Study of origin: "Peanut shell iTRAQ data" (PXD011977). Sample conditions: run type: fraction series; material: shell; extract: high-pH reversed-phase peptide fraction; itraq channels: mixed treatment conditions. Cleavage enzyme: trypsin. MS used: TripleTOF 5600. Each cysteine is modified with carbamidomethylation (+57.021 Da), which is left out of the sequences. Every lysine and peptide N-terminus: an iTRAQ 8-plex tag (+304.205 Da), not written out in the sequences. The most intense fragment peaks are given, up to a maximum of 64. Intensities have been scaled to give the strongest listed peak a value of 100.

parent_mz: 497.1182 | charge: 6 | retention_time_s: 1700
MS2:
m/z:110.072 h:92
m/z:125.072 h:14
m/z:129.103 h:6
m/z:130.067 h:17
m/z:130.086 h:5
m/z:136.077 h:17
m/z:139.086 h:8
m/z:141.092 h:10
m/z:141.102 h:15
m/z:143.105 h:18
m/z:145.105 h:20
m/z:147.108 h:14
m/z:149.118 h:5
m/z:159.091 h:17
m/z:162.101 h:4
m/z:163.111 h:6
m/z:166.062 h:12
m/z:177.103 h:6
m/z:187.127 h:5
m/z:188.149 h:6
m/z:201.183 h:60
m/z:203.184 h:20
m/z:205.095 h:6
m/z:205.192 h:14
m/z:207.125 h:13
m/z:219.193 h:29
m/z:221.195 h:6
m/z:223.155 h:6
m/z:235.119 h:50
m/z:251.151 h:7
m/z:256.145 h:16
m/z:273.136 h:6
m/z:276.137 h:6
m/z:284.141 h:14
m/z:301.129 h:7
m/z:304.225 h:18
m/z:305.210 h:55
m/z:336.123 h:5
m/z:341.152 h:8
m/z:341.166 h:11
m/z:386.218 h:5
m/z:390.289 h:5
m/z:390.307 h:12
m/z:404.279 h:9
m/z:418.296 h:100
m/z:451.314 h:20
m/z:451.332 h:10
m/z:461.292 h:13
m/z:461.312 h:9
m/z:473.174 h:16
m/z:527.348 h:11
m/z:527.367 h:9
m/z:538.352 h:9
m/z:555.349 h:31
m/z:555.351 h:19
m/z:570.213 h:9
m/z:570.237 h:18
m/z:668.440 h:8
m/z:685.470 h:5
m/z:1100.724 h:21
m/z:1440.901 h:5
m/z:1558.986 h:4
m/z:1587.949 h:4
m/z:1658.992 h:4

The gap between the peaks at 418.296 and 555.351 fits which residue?
Measured gap 137.055 versus residue mass 137.059: a match to histidine (H).

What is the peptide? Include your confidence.
LHLKPWGFALPHYGDVSK [99%]

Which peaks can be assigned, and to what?
451.314 (y1), 538.352 (y2), 418.296 (b1), 555.351 (b2), 668.440 (b3), 1100.724 (b4), 1440.901 (b7), 1587.949 (b8), 1658.992 (b9), 390.307 (a1), 527.367 (a2), 473.174 (int. HYGD), 110.072 (imm. H), 136.077 (imm. Y), 159.091 (imm. W), 305.210 (cleaved tag)